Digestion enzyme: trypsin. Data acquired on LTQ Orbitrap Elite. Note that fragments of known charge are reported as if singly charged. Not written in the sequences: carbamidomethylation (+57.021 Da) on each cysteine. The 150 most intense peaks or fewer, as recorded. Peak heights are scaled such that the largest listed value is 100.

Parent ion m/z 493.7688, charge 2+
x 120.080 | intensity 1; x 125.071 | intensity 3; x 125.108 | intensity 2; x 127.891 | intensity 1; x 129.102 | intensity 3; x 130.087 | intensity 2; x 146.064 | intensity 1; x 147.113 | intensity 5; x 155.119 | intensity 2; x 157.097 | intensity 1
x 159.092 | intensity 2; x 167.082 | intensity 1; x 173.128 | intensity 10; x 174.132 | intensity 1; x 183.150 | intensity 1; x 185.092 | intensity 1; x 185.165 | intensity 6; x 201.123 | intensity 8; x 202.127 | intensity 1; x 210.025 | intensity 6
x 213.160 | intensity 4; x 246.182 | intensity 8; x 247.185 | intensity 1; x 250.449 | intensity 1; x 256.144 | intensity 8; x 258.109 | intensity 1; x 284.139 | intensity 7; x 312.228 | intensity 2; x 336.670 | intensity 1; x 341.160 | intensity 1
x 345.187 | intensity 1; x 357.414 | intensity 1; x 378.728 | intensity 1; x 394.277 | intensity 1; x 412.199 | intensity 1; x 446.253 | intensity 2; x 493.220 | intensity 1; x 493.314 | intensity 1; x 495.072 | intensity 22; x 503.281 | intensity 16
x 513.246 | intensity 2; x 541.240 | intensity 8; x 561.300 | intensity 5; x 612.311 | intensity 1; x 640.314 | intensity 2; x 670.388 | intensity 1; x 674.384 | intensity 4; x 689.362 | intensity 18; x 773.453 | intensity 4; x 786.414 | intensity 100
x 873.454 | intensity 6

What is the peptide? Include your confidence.
LSPWGAEVK - firm

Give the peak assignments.
786.414 → y7+
689.362 → y6+
503.281 → y5+
173.128 → a2+
246.182 → y2+
541.240 → internal-PWGAE
201.123 → b2+
256.144 → internal-PW-CO
284.139 → internal-PW
873.454 → y8+
147.113 → y1+
129.102 → y1-H2O+
130.087 → y1-NH3+
159.092 → immonium W
157.097 → internal-SP-CO
167.082 → internal-SP-H2O
341.160 → internal-PWG
612.311 → b6+
247.185 → y2+ isotope
412.199 → internal-PWGA
185.092 → internal-SP
345.187 → y6++
258.109 → internal-GAE
336.670 → y6-NH3++
202.127 → b2+ isotope
174.132 → a2+ isotope